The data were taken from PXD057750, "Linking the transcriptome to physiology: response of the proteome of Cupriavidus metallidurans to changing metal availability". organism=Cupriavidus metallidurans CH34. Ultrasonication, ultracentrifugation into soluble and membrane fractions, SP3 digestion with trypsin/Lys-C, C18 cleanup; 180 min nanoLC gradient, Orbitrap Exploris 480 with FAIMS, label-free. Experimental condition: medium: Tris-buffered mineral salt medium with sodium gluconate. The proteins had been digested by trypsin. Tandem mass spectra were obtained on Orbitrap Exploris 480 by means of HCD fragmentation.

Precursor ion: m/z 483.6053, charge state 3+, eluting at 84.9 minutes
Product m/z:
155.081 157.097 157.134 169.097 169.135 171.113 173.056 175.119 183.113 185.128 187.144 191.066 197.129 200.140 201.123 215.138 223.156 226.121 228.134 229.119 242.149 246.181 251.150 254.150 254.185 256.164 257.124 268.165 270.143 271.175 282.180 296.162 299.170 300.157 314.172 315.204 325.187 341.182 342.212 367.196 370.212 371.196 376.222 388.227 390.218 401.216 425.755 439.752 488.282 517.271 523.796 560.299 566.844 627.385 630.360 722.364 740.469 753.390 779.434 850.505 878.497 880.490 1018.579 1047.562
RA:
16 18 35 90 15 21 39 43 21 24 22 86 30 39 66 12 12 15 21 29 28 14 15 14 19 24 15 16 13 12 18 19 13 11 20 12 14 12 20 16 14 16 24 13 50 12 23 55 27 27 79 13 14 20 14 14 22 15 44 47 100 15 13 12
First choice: AGIFRPHVPAIVGD, moderate, 80%
Precursor neutral mass: 1447.794 Da
Matched peaks:
* 191.066 = y2
* 242.149 = b3
* 779.434 = b7
* 390.218 = b7^2
* 878.497 = b8
* 439.752 = b8^2
* 488.282 = b9^2
* 523.796 = b10^2
* 173.056 = y2-H2O
* 850.505 = a8
* 268.165 = internal-VPA
* 282.180 = internal-PAI